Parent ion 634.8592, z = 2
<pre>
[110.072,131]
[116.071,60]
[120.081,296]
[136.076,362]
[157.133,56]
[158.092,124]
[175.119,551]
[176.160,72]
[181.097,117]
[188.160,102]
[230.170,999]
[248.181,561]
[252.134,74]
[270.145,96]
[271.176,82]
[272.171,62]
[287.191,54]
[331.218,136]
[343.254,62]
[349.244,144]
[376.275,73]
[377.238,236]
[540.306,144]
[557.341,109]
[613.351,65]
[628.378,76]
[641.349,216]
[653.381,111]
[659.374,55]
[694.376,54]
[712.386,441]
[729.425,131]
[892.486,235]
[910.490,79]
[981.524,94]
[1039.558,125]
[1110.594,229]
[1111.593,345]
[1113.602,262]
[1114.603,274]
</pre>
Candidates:
- (tmt)-FYTAPTAIR | very high, 99%
PTMs: a TMT 6/10/11-plex tag on the N-terminus
Formula: C57[13C]4H94N13[15N]O15
Calculated monoisotopic mass: 1267.7128 Da
Explained intensity: 61%
Bonds covered: 7 of 8
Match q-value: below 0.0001
Source protein: Propionate--CoA ligase (ACSS2, A0A9L0SS95)
Residues: 411-419
Organism: Equus caballus
Peaks accounted for: 175.119 (y1), 557.341 (y5), 628.378 (y6), 729.425 (y7), 892.486 (y8), 377.238 (b1), 540.306 (b2), 641.349 (b3), 712.386 (b4), 910.490 (b6), 981.524 (b7), 158.092 (y1-17), 271.176 (y2-17), 694.376 (b4-18), 349.244 (a1), 613.351 (a3), 252.134 (internal TAP-18), 270.145 (internal TAP), 120.081 (immonium F), 136.076 (immonium Y), 230.170 (intact tag)

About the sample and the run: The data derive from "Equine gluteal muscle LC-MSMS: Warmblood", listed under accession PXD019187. The sample was taken from Equus caballus. Experimental condition: strain: Warmblood; material: gluteus medius muscle; mixed groups: myofibrillar myopathy and control horses in one TMT10 set; extract: RIPA buffer protein extract, tryptic peptides. The digesting enzyme was trypsin. Spectrometer: Q Exactive HF.